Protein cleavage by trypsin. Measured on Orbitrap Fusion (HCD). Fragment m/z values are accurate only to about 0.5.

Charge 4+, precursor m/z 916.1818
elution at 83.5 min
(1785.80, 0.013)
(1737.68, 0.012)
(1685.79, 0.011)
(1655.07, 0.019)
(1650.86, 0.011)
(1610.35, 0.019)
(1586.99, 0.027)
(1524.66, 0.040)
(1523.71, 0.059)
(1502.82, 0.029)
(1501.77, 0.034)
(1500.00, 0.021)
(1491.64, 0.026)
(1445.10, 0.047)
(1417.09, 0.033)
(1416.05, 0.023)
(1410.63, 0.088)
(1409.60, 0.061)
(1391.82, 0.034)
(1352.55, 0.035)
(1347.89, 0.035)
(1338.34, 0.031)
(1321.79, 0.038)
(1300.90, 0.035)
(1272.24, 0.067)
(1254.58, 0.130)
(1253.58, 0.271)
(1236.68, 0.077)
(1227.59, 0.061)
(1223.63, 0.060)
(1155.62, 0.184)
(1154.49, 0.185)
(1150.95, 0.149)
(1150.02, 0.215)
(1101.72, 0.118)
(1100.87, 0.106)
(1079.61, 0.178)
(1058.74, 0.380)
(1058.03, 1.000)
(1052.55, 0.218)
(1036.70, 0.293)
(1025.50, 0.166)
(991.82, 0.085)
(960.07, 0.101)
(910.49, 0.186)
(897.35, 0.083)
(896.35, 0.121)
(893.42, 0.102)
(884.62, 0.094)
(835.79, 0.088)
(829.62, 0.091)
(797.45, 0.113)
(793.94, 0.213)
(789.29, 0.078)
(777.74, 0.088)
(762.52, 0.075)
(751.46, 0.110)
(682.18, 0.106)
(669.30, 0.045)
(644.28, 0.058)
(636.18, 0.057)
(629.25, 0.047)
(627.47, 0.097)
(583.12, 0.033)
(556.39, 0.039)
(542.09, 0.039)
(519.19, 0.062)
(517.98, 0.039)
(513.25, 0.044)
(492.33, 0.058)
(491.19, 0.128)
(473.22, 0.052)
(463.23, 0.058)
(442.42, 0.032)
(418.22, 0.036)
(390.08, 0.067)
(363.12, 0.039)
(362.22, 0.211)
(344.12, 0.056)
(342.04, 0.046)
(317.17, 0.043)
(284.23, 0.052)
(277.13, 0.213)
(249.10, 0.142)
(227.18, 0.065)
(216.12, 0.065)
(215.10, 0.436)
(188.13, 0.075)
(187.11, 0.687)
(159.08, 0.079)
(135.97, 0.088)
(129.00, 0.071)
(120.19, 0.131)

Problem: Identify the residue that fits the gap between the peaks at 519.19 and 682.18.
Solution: Observed 162.99, residue mass 163.06, matched to tyrosine (Y).

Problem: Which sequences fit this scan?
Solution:
1. TLFEPGEM[Oxidation]VRVNDGPFADFNGVVEEVDYEKSR, almost certain

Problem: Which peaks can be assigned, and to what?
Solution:
- y4, 519.19
- y5, 682.18
- y6, 797.45
- y7, 896.35
- y8, 1025.50
- y8(2+), 513.25
- y9, 1154.49
- y10, 1253.58
- y10(2+), 627.47
- y11, 1352.55
- y12, 1409.60
- y13, 1523.71
- y13(2+), 762.52
- y14(2+), 835.79
- y15, 1785.80
- y19(2+), 1079.61
- y23(2+), 1321.79
- y28(3+), 1058.03
- y29(3+), 1100.87
- y30(3+), 1150.02
- b2, 215.10
- b3, 362.22
- b4, 491.19
- b3-H2O, 344.12
- b4-H2O, 473.22
- a2, 187.11
- a4, 463.23
- y22(3+) or b15(2+), 829.62
- a8 or y15(2+), 893.42
- imm(F), 120.19
- imm(Y), 135.97
- b3 13C, 363.12
- y7 13C, 897.35
- y13 13C, 1524.66

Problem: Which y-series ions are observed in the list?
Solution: y4, y5, y6, y7, y8, y9, y10, y11, y12, y13, y14, y15, y19, y23, y28, y29 and y30.